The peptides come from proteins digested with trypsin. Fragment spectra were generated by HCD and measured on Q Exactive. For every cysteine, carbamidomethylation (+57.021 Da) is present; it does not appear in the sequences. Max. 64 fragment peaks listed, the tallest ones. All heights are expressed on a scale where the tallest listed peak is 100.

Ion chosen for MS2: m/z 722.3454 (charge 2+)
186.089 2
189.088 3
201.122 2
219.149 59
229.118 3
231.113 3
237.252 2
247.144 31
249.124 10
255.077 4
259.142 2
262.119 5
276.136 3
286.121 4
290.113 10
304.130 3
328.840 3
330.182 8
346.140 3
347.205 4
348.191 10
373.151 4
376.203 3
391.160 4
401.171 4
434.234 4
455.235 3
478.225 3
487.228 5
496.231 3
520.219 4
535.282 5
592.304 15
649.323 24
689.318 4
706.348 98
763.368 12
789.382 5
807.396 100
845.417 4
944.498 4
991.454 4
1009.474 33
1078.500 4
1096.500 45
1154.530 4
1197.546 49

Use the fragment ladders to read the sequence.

The precursor is at m/z 722.3454, its charge is 2+, and its neutral mass is 1442.676 Da.

y ladder, read from the C-terminal end, beginning with water plus a proton (19.018):
y(n) 347.205: +328.187 = a gap, not read here
y(n) 434.234: +87.029 = S
y(n) 535.282: +101.048 = T
y(n) 592.304: +57.022 = G
y(n) 649.323: +57.019 = G
y(n) 706.348: +57.025 = G
y(n) 807.396: +101.048 = T
y(n) 1009.474: +202.078 = a gap (could be A + M, or D + S, or T + T, in either order)
y(n) 1096.500: +87.026 = S
y(n) 1197.546: +101.046 = T
Delta mass, final y ion to intact peptide (MH+): 246.14 = a gap (could be F + V, in either order)

b ladder, read from the N-terminal end, beginning with a proton (1.007):
b2 247.144: +246.137 = a gap (could be F + V, in either order)
b3 348.191: +101.047 = T

That gives {246.137}TS{202.078}TGGGTS{328.187}; these steps do not settle the rest.

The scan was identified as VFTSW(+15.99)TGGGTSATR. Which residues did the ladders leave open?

246.137 = VF (calculated 246.137)
202.078 = W(+15.99) (calculated 202.074)
328.187 = ATR (calculated 328.186)
Total: 1442.679 Da calculated, 1442.676 Da from the precursor.

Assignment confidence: probable
Ions assigned: internal TS at 189.088, a2 at 219.149, internal FT-H2O at 231.113, b2 at 247.144, internal FT at 249.124, y2-NH3 at 259.142, internal SW(+15.99)-CO at 262.119, internal W(+15.99)T-CO at 276.136, internal W(+15.99)T-H2O at 286.121, internal SW(+15.99) at 290.113, internal W(+15.99)T at 304.130, b3-H2O at 330.182, y3 at 347.205, b3 at 348.191, internal TSW(+15.99)-H2O at 373.151, internal TSW(+15.99) at 391.160, y4 at 434.234, y10-H2O++ at 496.231, y5 at 535.282, y6 at 592.304, y7 at 649.323, y8-NH3 at 689.318, y8 at 706.348, y9-H2O at 789.382, y9 at 807.396, y10-H2O at 991.454, y10 at 1009.474, y11-H2O at 1078.500, y11 at 1096.500, y12 at 1197.546